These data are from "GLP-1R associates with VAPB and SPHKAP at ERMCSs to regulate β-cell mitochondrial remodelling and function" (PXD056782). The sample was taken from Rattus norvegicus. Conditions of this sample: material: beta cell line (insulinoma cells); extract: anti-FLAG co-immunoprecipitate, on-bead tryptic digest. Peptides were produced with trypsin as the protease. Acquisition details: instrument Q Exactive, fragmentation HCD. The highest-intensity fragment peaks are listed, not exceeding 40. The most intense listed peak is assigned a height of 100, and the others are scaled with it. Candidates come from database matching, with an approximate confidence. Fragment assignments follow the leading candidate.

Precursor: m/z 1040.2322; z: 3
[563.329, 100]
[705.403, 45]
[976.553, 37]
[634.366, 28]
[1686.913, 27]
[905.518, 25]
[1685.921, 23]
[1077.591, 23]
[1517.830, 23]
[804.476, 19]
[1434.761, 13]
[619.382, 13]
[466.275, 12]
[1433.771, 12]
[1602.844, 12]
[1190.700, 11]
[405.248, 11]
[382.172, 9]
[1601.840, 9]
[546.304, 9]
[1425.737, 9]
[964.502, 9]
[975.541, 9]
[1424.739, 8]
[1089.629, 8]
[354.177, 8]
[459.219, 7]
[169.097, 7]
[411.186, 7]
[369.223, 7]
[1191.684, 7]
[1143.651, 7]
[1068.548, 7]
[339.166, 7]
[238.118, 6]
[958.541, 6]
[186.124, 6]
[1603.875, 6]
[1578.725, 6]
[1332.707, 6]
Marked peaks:
369.223: y3 +PPR
466.275: y4 +P
563.329: y5 +P
634.366: y6 +A
705.403: y7 +A
804.476: y8 +V
905.518: y9 +T
976.553: y10 +A
1089.629: y11 +L
1190.700: y12 +T
1517.830: y15 +PTE
1685.921: y17 +PA
459.219: b5
964.502: b10
1077.591: b11 +L
1332.707: b14 +PAS
1433.771: b15 +T
1601.840: b17 +PA
546.304: y5-NH3
958.541: y10-H2O
169.097: internal PA
186.124: internal GK
405.248: internal PPPL
619.382: internal PPPLTL
1602.844: b17 iso1
1686.913: y17 iso1
First choice: GTDGKPPPLTLPASTPAPTETLATVAAPPPPR
How sure: 99%
Share of listed intensity explained: 82% | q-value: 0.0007 | Measured neutral mass: 3117.675 Da | Order not fixed by the main ion series: G1-K5, P6-T10, P12-S14, P16-A17, P18-E20, P30-R32